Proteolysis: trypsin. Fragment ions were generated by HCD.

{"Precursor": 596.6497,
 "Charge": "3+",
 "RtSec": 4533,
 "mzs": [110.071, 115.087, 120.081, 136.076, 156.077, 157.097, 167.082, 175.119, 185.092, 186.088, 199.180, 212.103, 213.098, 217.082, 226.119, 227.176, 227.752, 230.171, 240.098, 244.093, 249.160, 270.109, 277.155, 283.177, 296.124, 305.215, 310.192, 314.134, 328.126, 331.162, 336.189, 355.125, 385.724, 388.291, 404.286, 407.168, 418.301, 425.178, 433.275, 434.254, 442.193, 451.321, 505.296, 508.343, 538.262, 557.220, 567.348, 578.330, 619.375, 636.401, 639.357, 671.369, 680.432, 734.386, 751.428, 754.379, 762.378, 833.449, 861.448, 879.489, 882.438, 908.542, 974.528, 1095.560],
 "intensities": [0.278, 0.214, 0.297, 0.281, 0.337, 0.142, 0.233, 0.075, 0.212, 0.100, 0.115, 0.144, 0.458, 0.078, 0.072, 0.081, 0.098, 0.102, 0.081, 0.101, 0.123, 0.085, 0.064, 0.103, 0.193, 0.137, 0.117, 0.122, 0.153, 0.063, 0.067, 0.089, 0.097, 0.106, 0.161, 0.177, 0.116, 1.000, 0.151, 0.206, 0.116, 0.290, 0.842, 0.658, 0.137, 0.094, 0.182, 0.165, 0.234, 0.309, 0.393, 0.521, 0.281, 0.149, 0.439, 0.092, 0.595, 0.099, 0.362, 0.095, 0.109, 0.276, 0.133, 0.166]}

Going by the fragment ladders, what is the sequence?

The precursor at m/z 596.6497, charge 3+, has a neutral mass of 1786.927 Da.

The y series is read from the C-terminus and starts from water plus a proton (19.018):
y1 156.077: +137.059 = H
y2 213.098: +57.021 = G
y3 328.126: +115.028 = D
y4 425.178: +97.052 = P
y5 538.262: +113.084 = L/I
Final y -> MH+: 1249.67 = residues not identified by this step

b series, N-terminal end first, starting from the mass of a proton (1.007):
b1 434.254: +433.247 = E with the terminal +304.21
b2 505.296: +71.042 = A
b4 762.378: +257.082 = a gap that fits C(+57.02) + P, or E + Q (order open)
b5 861.448: +99.070 = V
b6 974.528: +113.080 = L/I

b 974.528 plus y 538.262 differs from the neutral mass plus two protons by 276.15 = a gap that fits L/I + Y (order open)

Putting the steps together: (+304.21)-EA(257.082 Da)VL(276.15 Da)LPDGH. This is not a full sequence. Any L could be I.

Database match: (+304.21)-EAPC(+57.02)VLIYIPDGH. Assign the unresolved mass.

257.082 = PC(+57.02) (calculated 257.083)
276.15 = IY (calculated 276.147)
Whole peptide: calculated 1786.925 Da, measured 1786.927.

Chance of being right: 99%
Assignments: 425.18 -> y4 | 505.30 -> b2 | 762.38 -> b4 | 213.10 -> y2 | 861.45 -> b5 | 156.08 -> y1 | 136.08 -> imm(Y) | 110.07 -> imm(H) | 434.25 -> b1 | 407.17 -> y4-H2O | 328.13 -> y3 | 734.39 -> a4 | 538.26 -> y5 | 305.22 -> tag ion | 974.53 -> b6 | 833.45 -> a5 | 270.11 -> int PDG